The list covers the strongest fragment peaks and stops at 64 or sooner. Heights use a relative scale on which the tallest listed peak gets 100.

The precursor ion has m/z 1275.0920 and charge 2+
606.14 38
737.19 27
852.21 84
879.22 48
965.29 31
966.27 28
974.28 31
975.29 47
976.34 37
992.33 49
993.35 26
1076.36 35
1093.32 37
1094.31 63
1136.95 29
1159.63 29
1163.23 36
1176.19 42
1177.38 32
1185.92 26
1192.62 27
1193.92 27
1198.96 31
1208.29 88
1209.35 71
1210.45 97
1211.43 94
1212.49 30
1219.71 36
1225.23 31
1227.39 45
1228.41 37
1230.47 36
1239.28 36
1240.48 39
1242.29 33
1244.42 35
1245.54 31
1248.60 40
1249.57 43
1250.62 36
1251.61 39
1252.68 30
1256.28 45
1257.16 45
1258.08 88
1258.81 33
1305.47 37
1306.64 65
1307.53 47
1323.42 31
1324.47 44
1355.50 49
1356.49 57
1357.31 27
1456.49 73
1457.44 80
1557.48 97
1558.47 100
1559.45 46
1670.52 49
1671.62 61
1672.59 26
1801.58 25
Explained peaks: 606.14: y5, 737.19: y6, 852.21: y7, 879.22: b8, 965.29: y8, 974.28: b9-H2O, 975.29: b9-NH3, 976.34: b9-NH3 isotope, 992.33: b9, 993.35: b9 isotope, 1093.32: b10, 1094.31: y9, 1208.29: y10, 1209.35: y10 isotope, 1323.42: b12-H2O, 1355.50: y11, 1456.49: y12, 1457.44: y12 isotope, 1557.48: y13, 1558.47: y13 isotope, 1670.52: y14, 1671.62: y14 isotope, 1801.58: y15
Likeliest peptide: DAQNTFAMLTTFNEIDMTNLMK - 99%
Modifications: none | Formula: C109H173N27O37S3 | Intensity explained: 43% | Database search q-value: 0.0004

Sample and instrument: Untargeted LC-MS runs of samples labelled Opuntia (prickly pear cactus), in two groups coded E and EndoR that were acquired on different occasions. The digest was prepared with trypsin. The fragments were produced by CID. Low-resolution MS/MS; allow 0.5 m/z on fragment masses.